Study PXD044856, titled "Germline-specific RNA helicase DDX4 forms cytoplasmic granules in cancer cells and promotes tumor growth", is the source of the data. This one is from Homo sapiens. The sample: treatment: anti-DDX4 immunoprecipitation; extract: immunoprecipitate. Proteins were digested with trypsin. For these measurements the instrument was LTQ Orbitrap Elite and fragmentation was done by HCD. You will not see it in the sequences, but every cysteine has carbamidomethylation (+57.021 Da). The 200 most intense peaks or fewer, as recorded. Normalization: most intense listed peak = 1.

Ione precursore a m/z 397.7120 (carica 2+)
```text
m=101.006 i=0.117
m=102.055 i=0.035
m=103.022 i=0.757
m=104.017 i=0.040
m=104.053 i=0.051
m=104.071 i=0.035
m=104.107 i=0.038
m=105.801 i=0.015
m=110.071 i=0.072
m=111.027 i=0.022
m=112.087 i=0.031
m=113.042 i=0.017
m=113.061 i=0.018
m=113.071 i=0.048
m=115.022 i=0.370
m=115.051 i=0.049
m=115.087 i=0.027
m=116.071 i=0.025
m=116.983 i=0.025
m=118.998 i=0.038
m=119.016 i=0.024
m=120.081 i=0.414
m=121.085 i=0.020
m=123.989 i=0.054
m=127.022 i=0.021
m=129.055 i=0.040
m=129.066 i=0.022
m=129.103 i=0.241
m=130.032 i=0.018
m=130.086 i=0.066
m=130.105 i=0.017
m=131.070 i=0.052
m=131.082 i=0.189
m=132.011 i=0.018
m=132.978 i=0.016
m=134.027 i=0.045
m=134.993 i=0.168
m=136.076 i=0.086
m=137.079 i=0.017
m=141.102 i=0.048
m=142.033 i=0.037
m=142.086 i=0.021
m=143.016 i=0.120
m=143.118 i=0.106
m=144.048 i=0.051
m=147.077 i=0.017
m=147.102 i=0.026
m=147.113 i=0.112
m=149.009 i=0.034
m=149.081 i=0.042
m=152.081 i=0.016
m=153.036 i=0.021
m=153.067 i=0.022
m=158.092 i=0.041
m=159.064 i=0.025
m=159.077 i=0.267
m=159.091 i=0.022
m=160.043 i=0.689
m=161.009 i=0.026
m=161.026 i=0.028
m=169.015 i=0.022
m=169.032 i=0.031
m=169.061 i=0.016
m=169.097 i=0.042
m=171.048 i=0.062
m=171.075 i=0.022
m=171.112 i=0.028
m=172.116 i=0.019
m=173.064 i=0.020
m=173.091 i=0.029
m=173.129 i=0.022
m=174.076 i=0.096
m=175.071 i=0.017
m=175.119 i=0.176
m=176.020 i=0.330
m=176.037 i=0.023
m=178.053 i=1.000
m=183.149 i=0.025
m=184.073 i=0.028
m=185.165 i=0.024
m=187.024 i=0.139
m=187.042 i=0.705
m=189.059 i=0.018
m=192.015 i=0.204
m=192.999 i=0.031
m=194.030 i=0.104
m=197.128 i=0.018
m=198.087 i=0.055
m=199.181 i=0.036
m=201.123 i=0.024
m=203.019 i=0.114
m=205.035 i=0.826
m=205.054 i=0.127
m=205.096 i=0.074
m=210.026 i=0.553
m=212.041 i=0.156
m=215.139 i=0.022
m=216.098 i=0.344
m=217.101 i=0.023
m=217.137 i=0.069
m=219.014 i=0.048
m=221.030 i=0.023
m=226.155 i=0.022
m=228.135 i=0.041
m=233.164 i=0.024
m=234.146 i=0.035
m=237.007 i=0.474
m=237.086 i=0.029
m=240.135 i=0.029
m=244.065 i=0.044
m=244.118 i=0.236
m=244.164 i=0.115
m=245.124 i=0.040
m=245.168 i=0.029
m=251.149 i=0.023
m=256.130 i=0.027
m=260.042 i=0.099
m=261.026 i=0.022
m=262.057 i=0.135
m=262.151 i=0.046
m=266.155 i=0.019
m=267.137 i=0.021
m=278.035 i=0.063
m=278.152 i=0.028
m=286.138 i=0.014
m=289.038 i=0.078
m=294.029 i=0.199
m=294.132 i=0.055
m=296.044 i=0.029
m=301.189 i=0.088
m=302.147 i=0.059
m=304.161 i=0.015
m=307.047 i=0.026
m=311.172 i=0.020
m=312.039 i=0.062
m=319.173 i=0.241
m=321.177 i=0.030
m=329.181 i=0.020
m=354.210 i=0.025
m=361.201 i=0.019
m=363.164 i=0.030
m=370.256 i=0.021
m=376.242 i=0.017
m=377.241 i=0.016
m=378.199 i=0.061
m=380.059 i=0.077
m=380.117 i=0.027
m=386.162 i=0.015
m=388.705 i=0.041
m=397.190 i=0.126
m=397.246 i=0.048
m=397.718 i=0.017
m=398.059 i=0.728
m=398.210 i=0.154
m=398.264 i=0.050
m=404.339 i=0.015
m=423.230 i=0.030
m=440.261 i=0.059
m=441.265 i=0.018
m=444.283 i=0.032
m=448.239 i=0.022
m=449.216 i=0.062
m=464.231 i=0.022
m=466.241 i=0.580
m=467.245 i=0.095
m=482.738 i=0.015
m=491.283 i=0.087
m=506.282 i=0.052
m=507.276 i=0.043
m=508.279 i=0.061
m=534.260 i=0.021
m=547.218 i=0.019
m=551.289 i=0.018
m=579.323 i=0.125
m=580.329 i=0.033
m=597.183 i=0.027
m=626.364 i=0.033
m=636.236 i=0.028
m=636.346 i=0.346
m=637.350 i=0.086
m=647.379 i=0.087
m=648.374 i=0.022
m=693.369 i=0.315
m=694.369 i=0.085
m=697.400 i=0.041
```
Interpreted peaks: 175.119 = y(1) +R, 262.151 = y(2) +S, 319.173 = y(3) +G, 466.241 = y(4) +F, 579.323 = y(5) +L, 636.346 = y(6) +G, 693.369 = y(7) +G, 159.077 = b(2) +TG, 216.098 = b(3) +G, 329.181 = b(4) +L, 158.092 = y(1)-NH3, 302.147 = y(3)-NH3, 449.216 = y(4)-NH3, 198.087 = b(3)-H2O, 311.172 = b(4)-H2O, 131.082 = a(2), 301.189 = a(4), 388.705 = precursor-H2O++, 228.135 = internal-GGL, 112.087 = immonium R-NH3, 120.081 = immonium F, 121.085 = immonium F isotope, 217.101 = b(3) isotope, 467.245 = y(4) isotope, 580.329 = y(5) isotope, 637.350 = y(6) isotope, 694.369 = y(7) isotope
Assignment: TGGLFGSR
Match confidence: 99%
Alternatives: none found
Molecular formula: C34H55N11O11 | Explained intensity: 22% | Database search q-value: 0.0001 | Source protein: Probable ATP-dependent RNA helicase DDX4 (DDX4, Q9NQI0) | Location: 178-185 | Observed mass: 793.409 Da | Order not fixed by the main ion series: none